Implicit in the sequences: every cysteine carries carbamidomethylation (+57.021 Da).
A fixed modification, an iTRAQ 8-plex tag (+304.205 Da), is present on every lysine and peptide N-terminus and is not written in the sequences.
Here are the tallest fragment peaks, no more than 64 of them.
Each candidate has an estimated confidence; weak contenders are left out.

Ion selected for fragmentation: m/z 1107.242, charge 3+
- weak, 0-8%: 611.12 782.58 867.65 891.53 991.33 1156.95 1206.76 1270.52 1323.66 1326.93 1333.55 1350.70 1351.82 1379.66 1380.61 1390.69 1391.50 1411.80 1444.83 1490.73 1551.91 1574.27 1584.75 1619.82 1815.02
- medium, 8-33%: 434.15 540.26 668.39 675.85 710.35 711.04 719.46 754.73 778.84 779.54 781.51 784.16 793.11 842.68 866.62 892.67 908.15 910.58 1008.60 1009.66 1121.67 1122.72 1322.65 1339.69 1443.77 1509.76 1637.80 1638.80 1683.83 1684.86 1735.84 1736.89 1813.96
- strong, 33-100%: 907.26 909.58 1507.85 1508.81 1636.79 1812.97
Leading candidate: EKPEEESFVEPAW[Dioxidation]LVQLQHVER - 0.90
Molecular formula: C135[13C]14H231N37[15N]2O46 | Share of listed intensity explained: 69% | Bond coverage: 14 of 21 | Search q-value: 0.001 | Residues the ladder does not order: P3-E6, P11-A12, H19-R22
Annotated peaks:
540.26: y4
668.39: y5
781.51: y6
909.58: y7
1008.60: y8
1121.67: y9
1339.69: y10
1507.85: y12
754.73: y12++
1636.79: y13
1735.84: y14
1443.77: y21++
866.62: b2
1350.70: b6
675.85: b6++
719.46: b7++
1584.75: b8
793.11: b8++
1683.83: b9
842.68: b9++
1812.97: b10
907.26: b10++
991.33: b12++
1156.95: b14++
1270.52: b16++
1326.93: b17++
1390.69: b18++
891.53: y7-H2O
1490.73: y12-NH3
1619.82: y13-NH3
434.15: b1 or b2++
782.58: y6 iso1
867.65: b2 iso1
910.58: y7 iso1
1009.66: y8 iso1
1351.82: b6 iso1
1637.80: y13 iso1
1684.86: b9 iso1
1736.89: y14 iso1
1813.96: b10 iso1

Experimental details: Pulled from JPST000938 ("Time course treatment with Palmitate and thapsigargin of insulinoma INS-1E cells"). Taxon: Rattus rattus. Sample details: material: INS-1E insulinoma cells; strain: INS-1E. Proteins were subjected to digestion with trypsin. How were the spectra acquired? On LTQ Orbitrap Velos, using CID. MS2 resolution: low (0.5 m/z tolerance).